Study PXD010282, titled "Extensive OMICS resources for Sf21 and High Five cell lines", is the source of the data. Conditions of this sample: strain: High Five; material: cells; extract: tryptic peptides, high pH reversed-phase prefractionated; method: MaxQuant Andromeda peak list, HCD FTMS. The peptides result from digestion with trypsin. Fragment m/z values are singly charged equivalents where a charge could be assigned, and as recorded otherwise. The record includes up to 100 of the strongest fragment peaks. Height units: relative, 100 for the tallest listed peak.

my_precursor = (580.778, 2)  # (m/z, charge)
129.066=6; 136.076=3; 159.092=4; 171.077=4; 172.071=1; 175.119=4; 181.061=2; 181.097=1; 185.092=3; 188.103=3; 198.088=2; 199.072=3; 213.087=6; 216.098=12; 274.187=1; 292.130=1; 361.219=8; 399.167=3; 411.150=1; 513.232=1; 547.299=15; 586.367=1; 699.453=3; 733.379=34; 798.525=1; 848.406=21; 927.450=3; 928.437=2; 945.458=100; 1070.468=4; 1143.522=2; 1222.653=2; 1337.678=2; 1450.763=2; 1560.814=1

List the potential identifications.
#1 TNPDWWSVR 99%

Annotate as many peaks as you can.
* 175.119 = y1
* 274.187 = y2
* 361.219 = y3
* 547.299 = y4
* 733.379 = y5
* 848.406 = y6
* 945.458 = y7
* 216.098 = b2
* 927.450 = y7-H2O
* 928.437 = y7-NH3
* 198.088 = b2-H2O
* 199.072 = b2-NH3
* 411.150 = b4-NH3
* 188.103 = a2
* 185.092 = internal PD-CO
* 213.087 = internal PD
* 399.167 = internal PDW
* 159.092 = Imm-W

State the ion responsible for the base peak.
What appears at m/z 945.458 is y7, namely the last 7 residues (PDWWSVR), charge 1+.

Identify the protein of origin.
Spectrin beta chain, non-erythrocytic 1 (LOC118278469, A0A9R0E5Y1, Spodoptera frugiperda), residues 901 to 909 (other genes whose proteins hold it: 2).

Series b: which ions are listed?
b2.

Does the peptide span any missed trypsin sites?
Count: 0.